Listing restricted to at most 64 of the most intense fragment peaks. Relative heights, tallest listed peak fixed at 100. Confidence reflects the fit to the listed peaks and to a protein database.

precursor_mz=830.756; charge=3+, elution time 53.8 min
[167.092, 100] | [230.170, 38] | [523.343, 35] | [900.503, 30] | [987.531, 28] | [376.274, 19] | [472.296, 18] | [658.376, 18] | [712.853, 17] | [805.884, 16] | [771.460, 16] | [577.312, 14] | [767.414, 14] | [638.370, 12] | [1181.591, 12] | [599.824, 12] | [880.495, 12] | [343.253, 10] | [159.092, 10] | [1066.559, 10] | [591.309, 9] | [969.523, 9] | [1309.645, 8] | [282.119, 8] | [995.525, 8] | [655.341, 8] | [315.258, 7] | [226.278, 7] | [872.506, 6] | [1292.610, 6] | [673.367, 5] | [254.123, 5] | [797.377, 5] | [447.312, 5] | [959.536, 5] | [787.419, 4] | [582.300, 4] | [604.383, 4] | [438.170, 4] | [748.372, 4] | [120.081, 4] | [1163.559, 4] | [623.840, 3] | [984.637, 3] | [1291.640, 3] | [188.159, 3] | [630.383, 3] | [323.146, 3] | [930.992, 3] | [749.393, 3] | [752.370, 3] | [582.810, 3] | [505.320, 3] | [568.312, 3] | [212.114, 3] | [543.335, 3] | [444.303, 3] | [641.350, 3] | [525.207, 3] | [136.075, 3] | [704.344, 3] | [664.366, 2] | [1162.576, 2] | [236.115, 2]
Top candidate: (tmt)-IEWLESH(cam)QDADIEDFK(tmt), 0.90
Share of listed intensity explained: 68% | Cleavages seen: 15 of 15 | Protein: Endoplasmic reticulum chaperone BiP (HSPA5, P11021) | Location: 602-617 | Protein's organism: Homo sapiens | Order not fixed by the main ion series: none
Peak identities:
- imm F, 120.08
- imm W, 159.09
- cleaved tag, 230.17
- int SH(cam)-CO, 254.12
- int SH(cam), 282.12
- a1, 315.26
- int H(cam)Q, 323.15
- b1, 343.25
- y1, 376.27
- int H(cam)QD, 438.17
- a2, 444.30
- b2, 472.30
- y2, 523.34
- int SH(cam)QD, 525.21
- b7-H2O²⁺, 582.30
- b7²⁺, 591.31
- a3, 630.38
- y3, 638.37
- b8²⁺, 655.34
- b3, 658.38
- b9-NH3²⁺, 704.34
- b9²⁺, 712.85
- b10²⁺, 748.37
- y10²⁺, 752.37
- y4, 767.41
- b4, 771.46
- b11-NH3²⁺, 797.38
- b11²⁺, 805.88
- a5, 872.51
- y5, 880.50
- b5, 900.50
- a6, 959.54
- b6-H2O, 969.52
- b6, 987.53
- y6, 995.53
- y7, 1066.56
- y8, 1181.59
- y9-NH3, 1292.61
- y9, 1309.65

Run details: The sample is from Homo sapiens. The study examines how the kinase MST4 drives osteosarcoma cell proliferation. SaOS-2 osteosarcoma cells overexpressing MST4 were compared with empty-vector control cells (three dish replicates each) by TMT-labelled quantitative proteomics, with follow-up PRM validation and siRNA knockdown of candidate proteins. Recorded for this sample: strain: SaOS-2; material: osteosarcoma cells; tmt mix: MST4 overexpression and empty vector control, three replicates each. The proteins were cleaved with trypsin. MS2 spectra: HCD, acquired on Orbitrap Fusion.